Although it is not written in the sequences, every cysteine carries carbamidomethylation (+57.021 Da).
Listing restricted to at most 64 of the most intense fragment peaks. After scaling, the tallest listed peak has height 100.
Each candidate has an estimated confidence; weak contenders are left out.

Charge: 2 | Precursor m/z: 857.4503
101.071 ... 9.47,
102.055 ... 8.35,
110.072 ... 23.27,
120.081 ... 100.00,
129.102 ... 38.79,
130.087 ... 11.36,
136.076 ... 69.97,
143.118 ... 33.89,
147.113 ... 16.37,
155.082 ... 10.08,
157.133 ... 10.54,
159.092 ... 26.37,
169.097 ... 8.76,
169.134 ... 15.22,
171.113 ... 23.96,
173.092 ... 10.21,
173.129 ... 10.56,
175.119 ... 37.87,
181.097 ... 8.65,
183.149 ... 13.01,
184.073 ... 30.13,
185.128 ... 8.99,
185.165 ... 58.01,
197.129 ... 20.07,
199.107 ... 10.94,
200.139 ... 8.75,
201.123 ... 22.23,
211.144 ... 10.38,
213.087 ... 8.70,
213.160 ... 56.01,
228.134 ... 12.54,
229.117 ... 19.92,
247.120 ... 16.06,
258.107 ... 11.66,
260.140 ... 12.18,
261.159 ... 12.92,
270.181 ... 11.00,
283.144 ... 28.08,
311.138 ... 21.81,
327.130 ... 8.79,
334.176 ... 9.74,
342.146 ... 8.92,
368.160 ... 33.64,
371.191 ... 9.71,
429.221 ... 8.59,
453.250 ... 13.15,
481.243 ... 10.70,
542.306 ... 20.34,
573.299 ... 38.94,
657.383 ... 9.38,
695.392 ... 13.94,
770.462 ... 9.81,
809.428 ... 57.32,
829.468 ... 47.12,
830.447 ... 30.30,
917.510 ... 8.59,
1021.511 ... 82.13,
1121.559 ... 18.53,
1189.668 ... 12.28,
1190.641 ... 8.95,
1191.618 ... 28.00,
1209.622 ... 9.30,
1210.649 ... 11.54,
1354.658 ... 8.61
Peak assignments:
mz,ion
175.119,y1+
695.392,y5+
809.428,y6+
1021.511,y8+
1191.618,y10+
213.160,b2+
185.165,a2+
327.130,int. PDN
334.176,int. YGL
368.160,int. FYG
481.243,int. IFYG
120.081,imm. F
136.076,imm. Y
Best match: VIFYGLPDNPIFYR - near certain, 99%
PTMs: none
Precursor mass error: -3.8 ppm
Bonds covered: 6 of 13
From protein: U3 small nucleolar RNA-associated protein 25 (utp25, Q9P749)
Protein positions: 680-693
Measured neutral mass: 1712.886 Da
Residues whose order the peaks leave open: V1-I2, F3-Y4, G5-L6, P7-D8, P10-Y13

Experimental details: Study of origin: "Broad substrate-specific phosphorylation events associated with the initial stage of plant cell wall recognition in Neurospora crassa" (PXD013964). Origin (species): Neurospora crassa. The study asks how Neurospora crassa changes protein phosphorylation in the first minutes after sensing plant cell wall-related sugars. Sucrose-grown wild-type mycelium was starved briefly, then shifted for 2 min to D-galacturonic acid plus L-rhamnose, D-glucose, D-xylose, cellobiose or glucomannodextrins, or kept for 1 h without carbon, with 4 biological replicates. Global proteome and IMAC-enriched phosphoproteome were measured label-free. Sample details: strain: FGSC 2489; genotype: wild type; medium: Vogel's salts, pre-grown on 2% sucrose; treatment: glucomannodextrins; dose: 2 mM; time: 2 minute. The protein sample was treated with trypsin for digestion. The measurements were made on Q Exactive.